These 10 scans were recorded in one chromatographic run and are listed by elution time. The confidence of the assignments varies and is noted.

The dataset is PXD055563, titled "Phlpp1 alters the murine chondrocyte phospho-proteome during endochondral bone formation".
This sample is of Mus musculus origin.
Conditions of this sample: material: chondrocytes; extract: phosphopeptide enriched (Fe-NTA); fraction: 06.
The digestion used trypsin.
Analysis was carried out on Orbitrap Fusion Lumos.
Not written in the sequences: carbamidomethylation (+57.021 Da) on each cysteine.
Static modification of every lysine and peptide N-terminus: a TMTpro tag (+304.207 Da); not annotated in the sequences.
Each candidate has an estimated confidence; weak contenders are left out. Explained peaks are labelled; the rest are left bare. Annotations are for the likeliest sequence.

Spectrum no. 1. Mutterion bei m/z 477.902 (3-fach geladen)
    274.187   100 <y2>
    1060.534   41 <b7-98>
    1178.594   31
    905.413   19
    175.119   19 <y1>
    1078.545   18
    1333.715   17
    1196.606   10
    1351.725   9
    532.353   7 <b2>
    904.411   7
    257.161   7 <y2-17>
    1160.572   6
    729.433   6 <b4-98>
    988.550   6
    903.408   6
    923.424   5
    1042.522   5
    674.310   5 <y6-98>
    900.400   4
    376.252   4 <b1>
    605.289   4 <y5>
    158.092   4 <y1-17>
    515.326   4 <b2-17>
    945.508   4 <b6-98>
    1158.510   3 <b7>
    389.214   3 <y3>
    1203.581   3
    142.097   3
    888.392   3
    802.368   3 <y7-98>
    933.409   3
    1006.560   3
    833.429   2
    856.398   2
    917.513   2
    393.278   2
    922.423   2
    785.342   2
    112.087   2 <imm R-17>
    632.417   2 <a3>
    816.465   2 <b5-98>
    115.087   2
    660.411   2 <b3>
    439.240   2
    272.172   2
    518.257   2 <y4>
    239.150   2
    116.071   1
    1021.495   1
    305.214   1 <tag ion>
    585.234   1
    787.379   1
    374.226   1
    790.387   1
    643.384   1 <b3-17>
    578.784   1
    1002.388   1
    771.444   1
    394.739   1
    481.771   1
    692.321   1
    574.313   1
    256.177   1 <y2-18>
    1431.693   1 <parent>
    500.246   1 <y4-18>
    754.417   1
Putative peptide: ARQS(ph)SEDVR (0.85); or ARQSS(ph)EDVR (0.10)
Too few site-determining ions to place the modification firmly.
Organism: Mus musculus; Residues whose order the peaks leave open: none

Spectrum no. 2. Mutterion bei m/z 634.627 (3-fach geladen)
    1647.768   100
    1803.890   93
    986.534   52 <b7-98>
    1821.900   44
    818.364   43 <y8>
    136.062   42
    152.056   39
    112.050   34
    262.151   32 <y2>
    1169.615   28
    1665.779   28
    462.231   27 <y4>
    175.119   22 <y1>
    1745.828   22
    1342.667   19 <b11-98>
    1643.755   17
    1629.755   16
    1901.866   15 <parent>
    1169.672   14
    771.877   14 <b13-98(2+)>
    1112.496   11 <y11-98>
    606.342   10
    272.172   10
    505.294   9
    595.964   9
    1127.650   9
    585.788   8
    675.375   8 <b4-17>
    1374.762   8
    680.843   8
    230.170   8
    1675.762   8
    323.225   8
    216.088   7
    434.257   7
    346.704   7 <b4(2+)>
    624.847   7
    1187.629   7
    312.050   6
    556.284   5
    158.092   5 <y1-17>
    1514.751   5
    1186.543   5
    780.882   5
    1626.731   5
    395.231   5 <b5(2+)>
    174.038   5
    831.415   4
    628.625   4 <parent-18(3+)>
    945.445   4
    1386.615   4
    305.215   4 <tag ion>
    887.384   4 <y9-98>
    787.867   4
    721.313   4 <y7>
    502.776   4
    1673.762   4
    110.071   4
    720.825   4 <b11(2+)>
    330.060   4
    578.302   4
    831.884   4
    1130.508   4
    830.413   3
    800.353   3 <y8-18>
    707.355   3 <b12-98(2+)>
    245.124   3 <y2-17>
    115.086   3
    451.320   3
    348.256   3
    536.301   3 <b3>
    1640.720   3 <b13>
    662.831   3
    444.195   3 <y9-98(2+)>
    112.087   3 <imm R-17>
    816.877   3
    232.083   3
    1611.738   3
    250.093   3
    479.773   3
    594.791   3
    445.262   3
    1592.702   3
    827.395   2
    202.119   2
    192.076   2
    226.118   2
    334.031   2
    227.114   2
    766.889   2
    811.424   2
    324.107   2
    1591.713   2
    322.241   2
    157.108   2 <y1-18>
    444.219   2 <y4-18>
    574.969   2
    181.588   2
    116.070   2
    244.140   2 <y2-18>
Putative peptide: SGSRPQS(ph)PSGDAESR (0.99)
Organism: Mus musculus; Residues whose order the peaks leave open: S1-S3, Q6-S7, S9-D11, A12-E13

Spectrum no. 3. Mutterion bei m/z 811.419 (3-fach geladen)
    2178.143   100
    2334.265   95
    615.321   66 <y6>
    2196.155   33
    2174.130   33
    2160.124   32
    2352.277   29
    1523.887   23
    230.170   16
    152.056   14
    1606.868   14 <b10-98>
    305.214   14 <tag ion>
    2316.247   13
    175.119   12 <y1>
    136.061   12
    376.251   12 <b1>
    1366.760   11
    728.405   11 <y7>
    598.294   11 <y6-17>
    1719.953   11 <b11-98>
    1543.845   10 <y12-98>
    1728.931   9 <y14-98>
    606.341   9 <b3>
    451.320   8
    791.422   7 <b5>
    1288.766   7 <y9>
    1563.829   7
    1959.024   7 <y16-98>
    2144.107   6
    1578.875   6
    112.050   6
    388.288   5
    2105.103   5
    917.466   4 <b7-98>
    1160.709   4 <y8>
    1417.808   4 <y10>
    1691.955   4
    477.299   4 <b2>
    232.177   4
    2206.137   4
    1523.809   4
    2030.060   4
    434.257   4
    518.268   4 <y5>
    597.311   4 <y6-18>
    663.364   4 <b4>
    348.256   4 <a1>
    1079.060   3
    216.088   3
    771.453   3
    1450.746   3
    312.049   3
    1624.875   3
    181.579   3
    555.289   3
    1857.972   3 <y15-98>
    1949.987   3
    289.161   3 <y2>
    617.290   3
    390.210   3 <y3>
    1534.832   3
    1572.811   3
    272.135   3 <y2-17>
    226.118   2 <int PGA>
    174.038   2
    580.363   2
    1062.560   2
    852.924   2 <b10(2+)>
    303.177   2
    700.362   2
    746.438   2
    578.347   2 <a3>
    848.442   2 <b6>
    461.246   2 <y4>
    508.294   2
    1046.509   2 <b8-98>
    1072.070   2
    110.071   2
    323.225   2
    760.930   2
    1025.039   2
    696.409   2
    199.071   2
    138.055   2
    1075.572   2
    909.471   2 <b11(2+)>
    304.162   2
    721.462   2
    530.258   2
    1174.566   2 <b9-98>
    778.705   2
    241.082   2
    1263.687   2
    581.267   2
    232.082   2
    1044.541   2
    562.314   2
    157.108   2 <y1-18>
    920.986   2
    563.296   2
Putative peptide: ATEGQGS(ph)EQKIPGATNR (0.99)
Organism: Bos taurus; Residues whose order the peaks leave open: none

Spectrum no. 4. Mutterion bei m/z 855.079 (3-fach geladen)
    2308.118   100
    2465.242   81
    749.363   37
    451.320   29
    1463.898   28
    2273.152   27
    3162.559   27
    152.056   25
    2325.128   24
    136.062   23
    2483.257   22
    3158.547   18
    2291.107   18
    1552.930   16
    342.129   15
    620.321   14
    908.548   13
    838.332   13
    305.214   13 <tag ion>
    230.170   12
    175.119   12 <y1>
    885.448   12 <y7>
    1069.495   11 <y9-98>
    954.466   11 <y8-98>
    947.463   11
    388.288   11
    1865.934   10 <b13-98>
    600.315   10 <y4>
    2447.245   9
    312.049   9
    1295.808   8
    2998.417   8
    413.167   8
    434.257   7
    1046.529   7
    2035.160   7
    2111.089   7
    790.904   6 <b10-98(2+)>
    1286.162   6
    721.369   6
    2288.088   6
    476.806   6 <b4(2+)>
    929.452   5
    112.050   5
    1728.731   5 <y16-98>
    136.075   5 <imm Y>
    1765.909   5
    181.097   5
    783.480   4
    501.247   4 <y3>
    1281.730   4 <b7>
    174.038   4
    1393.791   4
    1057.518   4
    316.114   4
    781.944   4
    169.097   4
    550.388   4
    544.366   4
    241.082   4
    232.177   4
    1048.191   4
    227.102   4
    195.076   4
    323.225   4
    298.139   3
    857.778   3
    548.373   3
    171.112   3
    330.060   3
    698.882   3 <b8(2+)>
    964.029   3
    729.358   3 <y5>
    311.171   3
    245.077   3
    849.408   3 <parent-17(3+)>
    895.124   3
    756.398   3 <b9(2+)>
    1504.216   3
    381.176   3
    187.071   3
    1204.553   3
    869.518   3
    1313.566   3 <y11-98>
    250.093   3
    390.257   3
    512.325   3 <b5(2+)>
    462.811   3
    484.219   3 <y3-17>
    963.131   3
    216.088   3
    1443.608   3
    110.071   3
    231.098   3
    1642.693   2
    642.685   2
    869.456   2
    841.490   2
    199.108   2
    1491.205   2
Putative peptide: KSGAAEEDDS(ph)GVEVYYR (0.90)
Organism: Mus musculus; Residues whose order the peaks leave open: K1-A4, G11-V12

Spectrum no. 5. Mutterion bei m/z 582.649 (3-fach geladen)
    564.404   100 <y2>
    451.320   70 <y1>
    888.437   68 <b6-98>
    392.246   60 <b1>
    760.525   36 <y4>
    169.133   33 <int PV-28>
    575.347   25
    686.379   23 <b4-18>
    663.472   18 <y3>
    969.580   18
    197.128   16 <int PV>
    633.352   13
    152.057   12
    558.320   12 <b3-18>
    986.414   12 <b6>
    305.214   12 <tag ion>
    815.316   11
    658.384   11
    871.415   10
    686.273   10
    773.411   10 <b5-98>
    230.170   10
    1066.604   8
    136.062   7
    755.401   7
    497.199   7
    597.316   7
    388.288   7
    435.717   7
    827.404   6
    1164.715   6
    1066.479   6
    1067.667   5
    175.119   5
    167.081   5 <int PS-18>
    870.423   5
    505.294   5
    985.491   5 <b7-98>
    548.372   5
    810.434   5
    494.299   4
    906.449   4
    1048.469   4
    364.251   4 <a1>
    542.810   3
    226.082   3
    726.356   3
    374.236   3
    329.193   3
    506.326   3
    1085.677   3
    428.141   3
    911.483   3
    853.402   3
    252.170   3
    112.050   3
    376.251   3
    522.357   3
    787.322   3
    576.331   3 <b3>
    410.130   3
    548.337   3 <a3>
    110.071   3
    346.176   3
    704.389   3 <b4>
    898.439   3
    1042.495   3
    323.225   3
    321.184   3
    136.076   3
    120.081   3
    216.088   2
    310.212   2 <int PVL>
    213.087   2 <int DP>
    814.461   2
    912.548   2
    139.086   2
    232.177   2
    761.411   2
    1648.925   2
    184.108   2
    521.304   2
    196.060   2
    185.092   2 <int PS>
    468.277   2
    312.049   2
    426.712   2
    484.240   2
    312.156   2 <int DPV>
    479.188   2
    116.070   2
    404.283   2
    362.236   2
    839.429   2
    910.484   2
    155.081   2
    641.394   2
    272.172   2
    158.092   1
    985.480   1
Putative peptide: SPSQS(ph)DPVLK (0.98)
Organism: Mus musculus; Residues whose order the peaks leave open: P2-S3, S5-D6

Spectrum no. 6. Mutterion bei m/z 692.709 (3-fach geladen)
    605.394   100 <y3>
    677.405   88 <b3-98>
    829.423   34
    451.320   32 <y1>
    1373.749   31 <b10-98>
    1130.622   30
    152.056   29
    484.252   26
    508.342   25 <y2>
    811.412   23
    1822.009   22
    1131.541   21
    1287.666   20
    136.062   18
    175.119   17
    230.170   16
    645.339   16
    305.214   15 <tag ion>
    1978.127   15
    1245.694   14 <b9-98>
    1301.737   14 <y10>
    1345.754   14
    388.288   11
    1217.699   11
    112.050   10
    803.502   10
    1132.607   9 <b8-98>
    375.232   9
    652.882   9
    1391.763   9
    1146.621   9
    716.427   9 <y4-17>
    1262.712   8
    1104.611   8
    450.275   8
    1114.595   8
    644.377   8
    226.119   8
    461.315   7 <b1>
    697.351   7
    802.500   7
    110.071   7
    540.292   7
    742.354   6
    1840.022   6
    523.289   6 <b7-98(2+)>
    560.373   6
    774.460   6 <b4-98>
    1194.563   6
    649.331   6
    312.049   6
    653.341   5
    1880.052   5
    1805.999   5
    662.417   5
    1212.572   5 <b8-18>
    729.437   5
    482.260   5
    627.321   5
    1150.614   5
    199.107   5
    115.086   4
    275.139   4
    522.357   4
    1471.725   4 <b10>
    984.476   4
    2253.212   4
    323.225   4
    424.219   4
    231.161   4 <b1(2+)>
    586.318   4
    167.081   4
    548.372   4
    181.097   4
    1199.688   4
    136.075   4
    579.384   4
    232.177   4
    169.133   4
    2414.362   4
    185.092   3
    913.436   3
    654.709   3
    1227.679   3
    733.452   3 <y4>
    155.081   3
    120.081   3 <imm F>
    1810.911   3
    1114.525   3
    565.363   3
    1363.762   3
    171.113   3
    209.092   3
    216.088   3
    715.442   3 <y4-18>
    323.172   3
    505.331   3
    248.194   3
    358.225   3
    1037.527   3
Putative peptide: RFS(ph)PPSSSLQPGK (0.90); or RFSPPS(ph)SSLQPGK (0.05)
Too few site-determining ions to place the modification firmly.
Organism: Mus musculus; Residues whose order the peaks leave open: F2-S3, P4-L9

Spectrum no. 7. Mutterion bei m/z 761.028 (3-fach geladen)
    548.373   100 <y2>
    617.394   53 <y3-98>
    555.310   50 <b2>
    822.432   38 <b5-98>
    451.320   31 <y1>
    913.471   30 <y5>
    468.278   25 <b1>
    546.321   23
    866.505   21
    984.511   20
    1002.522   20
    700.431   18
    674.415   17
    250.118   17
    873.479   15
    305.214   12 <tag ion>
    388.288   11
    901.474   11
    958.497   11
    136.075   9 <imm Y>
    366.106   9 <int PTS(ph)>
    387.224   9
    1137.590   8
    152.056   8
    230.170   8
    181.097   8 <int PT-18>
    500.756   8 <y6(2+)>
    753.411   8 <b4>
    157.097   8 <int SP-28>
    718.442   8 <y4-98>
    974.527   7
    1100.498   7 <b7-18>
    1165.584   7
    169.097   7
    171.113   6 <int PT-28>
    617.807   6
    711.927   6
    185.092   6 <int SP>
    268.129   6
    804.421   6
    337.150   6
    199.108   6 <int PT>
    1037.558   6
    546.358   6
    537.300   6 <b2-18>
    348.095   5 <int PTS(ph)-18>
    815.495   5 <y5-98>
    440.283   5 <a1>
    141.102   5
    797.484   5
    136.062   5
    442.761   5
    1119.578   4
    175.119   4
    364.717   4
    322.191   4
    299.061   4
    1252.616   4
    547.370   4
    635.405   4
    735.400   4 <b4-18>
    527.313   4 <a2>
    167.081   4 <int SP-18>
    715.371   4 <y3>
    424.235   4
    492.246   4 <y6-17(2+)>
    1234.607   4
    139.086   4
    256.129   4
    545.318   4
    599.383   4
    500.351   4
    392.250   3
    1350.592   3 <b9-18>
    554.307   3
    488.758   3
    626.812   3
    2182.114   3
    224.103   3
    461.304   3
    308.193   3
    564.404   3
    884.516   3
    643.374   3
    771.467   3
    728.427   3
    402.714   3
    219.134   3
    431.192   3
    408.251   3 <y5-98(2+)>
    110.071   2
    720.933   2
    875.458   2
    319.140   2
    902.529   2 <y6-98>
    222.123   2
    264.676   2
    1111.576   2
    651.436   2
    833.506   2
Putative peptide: YSPTS(ph)PTYSPTS(ph)PK (0.90); or YSPTS(ph)PTYSPT(ph)SPK (0.05)
Too few site-determining ions to place the modification firmly.
Organism: Mus musculus; Residues whose order the peaks leave open: P3-T4, S5-Y8, P10-T11

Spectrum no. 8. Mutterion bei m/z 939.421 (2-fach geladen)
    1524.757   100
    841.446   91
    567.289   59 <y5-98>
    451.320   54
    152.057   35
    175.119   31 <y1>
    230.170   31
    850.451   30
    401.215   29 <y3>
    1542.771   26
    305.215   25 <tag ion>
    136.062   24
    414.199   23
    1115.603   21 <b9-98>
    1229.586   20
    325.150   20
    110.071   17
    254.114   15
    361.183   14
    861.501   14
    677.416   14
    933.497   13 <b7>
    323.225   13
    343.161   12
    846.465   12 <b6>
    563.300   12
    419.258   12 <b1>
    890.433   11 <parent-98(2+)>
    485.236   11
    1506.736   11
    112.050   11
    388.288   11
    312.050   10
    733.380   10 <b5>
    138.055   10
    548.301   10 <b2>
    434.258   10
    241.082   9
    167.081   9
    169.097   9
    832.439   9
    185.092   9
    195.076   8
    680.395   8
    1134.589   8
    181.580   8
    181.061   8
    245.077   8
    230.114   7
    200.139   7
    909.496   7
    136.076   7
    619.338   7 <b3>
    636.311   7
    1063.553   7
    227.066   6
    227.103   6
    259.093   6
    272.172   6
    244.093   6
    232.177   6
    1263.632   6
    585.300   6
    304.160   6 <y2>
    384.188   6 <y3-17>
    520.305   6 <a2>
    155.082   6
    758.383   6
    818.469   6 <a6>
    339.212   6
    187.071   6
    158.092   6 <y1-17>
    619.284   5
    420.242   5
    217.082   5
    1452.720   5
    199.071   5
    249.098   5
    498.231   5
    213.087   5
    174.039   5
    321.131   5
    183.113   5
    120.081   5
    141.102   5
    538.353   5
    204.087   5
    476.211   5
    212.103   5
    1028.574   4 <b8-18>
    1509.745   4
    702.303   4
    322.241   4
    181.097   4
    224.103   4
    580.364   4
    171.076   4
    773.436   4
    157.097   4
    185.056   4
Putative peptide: NEAGGLSLS(ph)PS(ph)PER (0.99)
Organism: Mus musculus; Residues whose order the peaks leave open: L8-S11

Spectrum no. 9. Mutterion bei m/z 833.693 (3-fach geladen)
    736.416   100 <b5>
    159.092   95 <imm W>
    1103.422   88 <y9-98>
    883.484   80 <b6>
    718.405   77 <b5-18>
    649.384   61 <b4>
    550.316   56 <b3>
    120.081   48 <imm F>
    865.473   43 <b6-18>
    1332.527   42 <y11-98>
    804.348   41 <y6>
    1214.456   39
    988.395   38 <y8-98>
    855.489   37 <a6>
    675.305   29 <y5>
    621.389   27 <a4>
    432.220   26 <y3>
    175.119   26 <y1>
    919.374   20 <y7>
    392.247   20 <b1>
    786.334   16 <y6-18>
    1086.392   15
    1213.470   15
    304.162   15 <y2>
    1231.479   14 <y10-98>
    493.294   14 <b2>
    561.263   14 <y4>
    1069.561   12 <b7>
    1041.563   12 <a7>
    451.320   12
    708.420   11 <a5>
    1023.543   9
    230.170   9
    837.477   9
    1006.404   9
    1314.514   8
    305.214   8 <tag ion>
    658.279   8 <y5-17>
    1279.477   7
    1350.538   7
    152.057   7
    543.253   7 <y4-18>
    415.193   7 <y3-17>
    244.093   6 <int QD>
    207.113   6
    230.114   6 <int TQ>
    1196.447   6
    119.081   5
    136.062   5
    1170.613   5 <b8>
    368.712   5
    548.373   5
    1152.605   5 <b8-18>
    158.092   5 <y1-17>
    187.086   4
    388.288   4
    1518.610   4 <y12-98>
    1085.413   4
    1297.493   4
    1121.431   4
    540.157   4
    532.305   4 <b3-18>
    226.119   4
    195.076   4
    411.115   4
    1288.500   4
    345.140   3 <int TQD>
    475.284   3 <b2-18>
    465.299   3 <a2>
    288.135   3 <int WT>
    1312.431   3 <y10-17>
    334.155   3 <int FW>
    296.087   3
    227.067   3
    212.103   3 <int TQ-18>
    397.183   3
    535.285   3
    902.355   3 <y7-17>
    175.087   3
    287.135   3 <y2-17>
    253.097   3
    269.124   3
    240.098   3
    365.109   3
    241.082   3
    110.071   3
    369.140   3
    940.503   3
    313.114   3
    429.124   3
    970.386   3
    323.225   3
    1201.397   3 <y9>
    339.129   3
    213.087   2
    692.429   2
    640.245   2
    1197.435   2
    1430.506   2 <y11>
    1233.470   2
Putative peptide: STGVSFWTQDS(ph)DENEQER (0.99)
Organism: Mus musculus; Residues whose order the peaks leave open: D10-S11

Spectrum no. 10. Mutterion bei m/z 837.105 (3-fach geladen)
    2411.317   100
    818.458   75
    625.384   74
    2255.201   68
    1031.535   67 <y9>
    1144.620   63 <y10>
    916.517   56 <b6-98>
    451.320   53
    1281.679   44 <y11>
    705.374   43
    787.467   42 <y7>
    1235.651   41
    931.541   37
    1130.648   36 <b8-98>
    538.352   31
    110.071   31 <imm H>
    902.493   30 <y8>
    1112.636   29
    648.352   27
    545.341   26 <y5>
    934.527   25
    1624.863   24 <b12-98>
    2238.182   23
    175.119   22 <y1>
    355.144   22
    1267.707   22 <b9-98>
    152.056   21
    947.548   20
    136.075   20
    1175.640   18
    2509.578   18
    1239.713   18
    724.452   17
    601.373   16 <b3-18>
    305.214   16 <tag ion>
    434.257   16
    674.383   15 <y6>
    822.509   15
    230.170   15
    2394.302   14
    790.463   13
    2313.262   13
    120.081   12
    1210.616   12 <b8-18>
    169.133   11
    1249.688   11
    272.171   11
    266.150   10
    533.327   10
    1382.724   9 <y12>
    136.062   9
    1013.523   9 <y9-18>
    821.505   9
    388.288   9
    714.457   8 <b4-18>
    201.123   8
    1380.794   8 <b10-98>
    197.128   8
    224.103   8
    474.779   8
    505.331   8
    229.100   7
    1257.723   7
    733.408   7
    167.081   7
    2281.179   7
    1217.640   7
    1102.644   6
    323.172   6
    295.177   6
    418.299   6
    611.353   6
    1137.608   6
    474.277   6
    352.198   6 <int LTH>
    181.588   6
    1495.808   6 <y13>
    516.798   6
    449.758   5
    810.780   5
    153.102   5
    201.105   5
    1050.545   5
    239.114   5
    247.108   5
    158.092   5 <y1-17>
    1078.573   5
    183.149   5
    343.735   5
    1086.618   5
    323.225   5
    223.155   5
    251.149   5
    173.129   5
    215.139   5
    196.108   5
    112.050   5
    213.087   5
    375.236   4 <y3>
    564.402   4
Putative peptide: RASLS(ph)DLTHLEDIEGLTVR (0.55); or RAS(ph)LSDLTHLEDIEGLTVR (0.45)
Too few site-determining ions to place the modification firmly.
Organism: Mus musculus